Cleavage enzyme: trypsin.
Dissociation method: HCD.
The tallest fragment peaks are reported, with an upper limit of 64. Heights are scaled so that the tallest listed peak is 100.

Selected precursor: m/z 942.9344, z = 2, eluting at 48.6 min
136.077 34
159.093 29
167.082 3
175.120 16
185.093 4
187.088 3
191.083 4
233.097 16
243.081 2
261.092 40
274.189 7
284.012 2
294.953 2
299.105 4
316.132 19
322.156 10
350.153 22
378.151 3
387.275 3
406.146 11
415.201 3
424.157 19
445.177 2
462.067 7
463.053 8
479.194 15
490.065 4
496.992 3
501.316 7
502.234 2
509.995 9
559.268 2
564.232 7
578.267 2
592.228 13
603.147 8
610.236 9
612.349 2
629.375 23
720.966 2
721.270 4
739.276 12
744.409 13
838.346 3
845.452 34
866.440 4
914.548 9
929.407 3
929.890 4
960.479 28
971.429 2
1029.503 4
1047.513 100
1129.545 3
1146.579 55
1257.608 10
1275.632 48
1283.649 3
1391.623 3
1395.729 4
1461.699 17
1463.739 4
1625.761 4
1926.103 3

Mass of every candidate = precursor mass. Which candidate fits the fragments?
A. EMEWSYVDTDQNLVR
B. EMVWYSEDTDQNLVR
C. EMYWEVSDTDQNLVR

EMYWEVSDTDQNLVR (C).

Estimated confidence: 0.99
Peak annotations:
  136.077 Imm-Y
  159.093 Imm-W
  175.120 y(1)
  233.097 a(2)
  243.081 b(2)-H2O
  261.092 b(2)
  274.189 y(2)
  316.132 WE internal
  322.156 YW-CO internal
  350.153 YW internal
  387.275 y(3)
  406.146 b(3)-H2O
  415.201 WEV internal
  424.157 b(3)
  479.194 YWE internal
  501.316 y(4)
  502.234 WEVS internal
  578.267 YWEV internal
  592.228 b(4)-H2O
  610.236 b(4)
  612.349 y(5)-NH3
  629.375 y(5)
  721.270 b(5)-H2O
  739.276 b(5)
  744.409 y(6)
  838.346 b(6)
  845.452 y(7)
  960.479 y(8)
  1029.503 y(9)-H2O
  1047.513 y(9)
  1129.545 y(10)-NH3
  1146.579 y(10)
  1257.608 y(11)-H2O
  1275.632 y(11)
  1461.699 y(12)